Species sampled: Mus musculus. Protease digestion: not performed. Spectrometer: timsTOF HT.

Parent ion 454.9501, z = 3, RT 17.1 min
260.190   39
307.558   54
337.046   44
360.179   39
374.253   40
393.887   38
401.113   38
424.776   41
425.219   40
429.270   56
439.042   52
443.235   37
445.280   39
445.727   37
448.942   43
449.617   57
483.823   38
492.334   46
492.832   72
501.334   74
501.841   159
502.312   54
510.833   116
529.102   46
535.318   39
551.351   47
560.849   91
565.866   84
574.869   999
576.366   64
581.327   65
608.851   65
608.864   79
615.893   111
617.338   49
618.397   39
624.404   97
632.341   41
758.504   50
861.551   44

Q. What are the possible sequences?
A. DVFVRKVKMLK (prob. 0.99)

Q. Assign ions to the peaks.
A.
  574.869 y9^2+
  615.893 y10-NH3^2+
  624.404 y10^2+
  608.864 b10^2+
  501.334 y8^2+
  502.312 int(VFVR)
  617.338 b5
  448.942 precursor-H2O^3+
  618.397 y5

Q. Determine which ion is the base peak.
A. Peak at m/z 574.869, assigned y9^2+: the last 9 residues (FVRKVKMLK), charge 2+.

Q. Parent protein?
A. Small ribosomal subunit protein eS1 (Rps3a, P97351), residues 209 to 219.

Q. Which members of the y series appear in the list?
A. y5, y8, y9 and y10.

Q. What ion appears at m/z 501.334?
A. The peak at m/z 501.334 comes from y8^2+, that is, the last 8 residues (VRKVKMLK), charge 2+.